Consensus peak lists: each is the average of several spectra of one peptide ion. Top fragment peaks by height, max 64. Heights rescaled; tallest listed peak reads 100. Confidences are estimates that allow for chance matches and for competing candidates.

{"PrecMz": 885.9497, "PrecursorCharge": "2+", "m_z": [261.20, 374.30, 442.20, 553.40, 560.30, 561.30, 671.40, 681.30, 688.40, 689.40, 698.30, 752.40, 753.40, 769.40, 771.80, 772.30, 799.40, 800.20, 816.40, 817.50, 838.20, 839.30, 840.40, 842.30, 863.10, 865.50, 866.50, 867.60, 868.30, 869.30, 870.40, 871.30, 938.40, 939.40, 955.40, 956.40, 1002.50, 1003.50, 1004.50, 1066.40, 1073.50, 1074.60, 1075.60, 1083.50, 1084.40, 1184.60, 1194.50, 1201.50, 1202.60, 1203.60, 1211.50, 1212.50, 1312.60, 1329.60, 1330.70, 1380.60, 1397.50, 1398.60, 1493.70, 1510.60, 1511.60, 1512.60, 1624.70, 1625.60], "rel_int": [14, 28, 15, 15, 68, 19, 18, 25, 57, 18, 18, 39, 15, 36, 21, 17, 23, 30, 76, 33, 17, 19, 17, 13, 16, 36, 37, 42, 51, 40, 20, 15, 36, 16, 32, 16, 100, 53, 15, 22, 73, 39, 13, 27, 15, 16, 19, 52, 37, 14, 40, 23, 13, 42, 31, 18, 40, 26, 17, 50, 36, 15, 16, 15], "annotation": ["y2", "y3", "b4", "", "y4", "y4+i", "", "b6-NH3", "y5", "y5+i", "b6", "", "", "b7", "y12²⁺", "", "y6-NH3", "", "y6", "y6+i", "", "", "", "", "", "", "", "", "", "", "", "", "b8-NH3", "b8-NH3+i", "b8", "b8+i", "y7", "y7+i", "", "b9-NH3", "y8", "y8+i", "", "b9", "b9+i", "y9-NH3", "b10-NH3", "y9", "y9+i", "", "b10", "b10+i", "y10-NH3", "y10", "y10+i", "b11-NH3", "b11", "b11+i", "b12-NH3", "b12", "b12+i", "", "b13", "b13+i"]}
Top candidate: VENVQQAWQQWINK (99%)
PTMs: none | Formula: C80H119N23O23 | Intensity explained: 73% | Cleavages seen: 11 of 13 | Order not fixed by the main ion series: V1-E2, N3-V4

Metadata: Species sampled: Escherichia coli. The data were collected using CID fragmentation. Low-resolution MS/MS; allow 0.5 m/z on fragment masses.